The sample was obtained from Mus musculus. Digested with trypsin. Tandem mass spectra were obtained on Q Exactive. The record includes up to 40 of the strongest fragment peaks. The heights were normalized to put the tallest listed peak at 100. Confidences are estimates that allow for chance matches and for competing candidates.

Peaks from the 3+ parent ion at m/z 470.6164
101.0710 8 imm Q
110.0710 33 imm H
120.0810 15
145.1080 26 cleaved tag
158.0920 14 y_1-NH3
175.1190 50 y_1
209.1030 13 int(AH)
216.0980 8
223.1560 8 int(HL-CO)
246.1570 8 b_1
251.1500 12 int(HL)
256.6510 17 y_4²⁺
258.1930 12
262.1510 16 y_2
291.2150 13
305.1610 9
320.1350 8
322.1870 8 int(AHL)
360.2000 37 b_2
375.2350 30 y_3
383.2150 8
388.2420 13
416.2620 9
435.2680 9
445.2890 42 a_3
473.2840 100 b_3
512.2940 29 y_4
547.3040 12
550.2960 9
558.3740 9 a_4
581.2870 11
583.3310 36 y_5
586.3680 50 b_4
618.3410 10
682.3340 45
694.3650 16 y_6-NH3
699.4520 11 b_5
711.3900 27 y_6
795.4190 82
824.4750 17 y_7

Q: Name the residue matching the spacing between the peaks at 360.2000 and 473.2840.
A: The interval measures 113.0840 and matches leucine or isoleucine (L/I), residue mass 113.0841.

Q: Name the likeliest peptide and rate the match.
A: [+144.1021]-TNLLLQAHLSR
Match probability: 99%
Close rivals: none found